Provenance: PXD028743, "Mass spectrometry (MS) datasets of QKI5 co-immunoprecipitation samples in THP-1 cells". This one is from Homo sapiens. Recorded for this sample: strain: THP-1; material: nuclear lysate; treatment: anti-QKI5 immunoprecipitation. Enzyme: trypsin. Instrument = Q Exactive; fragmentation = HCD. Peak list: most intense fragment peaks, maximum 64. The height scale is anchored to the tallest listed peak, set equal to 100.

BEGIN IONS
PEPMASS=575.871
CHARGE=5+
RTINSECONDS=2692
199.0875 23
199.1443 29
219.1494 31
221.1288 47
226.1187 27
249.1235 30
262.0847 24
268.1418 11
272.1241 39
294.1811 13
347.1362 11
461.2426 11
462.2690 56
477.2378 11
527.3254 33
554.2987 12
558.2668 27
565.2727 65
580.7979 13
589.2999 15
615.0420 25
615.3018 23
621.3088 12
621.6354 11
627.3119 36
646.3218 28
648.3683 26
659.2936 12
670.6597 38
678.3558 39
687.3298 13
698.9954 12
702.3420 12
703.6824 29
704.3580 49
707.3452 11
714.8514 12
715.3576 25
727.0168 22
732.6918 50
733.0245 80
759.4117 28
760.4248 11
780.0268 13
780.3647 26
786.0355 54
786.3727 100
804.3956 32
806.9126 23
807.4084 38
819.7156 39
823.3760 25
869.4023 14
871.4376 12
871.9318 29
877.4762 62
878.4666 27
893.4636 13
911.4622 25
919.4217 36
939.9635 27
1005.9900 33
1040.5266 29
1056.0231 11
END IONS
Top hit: GDVFTC(cam)SVMHEALHNHYTQK(cm)SISR, 75%
Precursor neutral mass: 2874.319 Da
Assigned peaks: y19+++ isotope (786.37); y18+++ isotope (733.02); y7 (877.48); y4 (462.27); y19+++ (786.04); y18+++ (732.69); y20+++ (819.72); b3 (272.12); y13++ isotope (807.41); y16+++ (670.66); y8 (1040.53); y17+++ (703.68); y10++ (646.32); y15++ (939.96); y5 (648.37); y13++ (806.91); y9++ (589.30); y14++ (871.44); y11++ (714.85); int(C(cam)SV) (347.14)